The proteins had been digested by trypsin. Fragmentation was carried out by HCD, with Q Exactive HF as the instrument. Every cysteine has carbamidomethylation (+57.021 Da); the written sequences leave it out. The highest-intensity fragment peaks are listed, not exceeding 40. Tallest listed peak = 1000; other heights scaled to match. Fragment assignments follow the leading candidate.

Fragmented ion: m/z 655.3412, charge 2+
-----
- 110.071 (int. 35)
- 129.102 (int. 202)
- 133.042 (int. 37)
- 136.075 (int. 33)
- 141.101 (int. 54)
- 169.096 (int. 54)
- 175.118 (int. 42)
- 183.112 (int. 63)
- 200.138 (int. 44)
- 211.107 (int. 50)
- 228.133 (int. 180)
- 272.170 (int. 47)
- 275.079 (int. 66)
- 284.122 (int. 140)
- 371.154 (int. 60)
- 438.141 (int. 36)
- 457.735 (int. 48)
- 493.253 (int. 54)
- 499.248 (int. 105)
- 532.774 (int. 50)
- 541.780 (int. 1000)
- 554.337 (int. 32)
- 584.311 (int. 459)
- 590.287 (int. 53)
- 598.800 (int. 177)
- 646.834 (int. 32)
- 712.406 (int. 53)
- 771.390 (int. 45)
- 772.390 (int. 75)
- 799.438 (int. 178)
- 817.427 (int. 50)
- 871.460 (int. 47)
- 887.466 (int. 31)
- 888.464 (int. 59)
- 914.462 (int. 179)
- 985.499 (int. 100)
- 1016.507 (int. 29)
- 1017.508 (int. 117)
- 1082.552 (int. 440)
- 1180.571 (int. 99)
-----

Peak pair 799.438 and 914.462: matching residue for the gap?
The separation is 115.024, consistent with aspartate (D) at residue mass 115.027.

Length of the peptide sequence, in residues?
12 amino acid residues.

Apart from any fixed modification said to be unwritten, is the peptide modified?
No, none.

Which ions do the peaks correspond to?
141.101 (internal PA-CO), 169.096 (internal PA), 175.118 (y1), 200.138 (a2), 211.107 (b2-NH3), 228.133 (b2), 272.170 (y2), 284.122 (internal PAD), 371.154 (internal PADS), 457.735 (y8++), 493.253 (y9++), 499.248 (internal PADSK), 532.774 (y10-H2O++), 541.780 (y10++), 584.311 (y5), 590.287 (y11-NH3++), 598.800 (y11++), 646.834 (precursor-NH3++), 712.406 (y6), 799.438 (y7), 914.462 (y8), 985.499 (y9), 1082.552 (y10)

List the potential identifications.
INPADSKPNTPR, 99%

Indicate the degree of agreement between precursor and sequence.
Calculated m/z: 655.3466; error: -8.2 ppm.

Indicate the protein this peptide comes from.
Serine/arginine-rich splicing factor 2 (LOC116296548, A0A6P8I620, Actinia tenebrosa), residues 485 to 496.

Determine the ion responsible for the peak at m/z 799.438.
Ion y7 is the peak at m/z 799.438: the last 7 residues (SKPNTPR), charge 1+.

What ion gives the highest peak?
Ion: y10++. m/z: 541.780. Corresponds to the last 10 residues (PADSKPNTPR), charge 2+.